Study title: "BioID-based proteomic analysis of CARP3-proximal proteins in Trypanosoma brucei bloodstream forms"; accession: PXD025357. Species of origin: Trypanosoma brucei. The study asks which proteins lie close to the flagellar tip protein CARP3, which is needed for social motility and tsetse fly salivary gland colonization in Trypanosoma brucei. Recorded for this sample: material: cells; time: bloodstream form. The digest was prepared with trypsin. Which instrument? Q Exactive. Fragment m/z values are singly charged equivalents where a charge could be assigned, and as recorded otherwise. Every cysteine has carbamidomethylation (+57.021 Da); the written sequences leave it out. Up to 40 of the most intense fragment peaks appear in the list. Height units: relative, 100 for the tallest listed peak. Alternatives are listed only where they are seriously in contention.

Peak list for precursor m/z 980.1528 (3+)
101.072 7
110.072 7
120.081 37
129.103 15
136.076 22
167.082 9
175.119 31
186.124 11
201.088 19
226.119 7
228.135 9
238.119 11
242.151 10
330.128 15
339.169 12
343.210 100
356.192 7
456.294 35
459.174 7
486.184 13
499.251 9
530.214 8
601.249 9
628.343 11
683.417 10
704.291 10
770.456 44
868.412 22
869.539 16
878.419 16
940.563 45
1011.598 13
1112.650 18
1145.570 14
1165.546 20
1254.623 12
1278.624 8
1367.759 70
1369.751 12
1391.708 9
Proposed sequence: no reliable match
Neutral mass: 2937.437 Da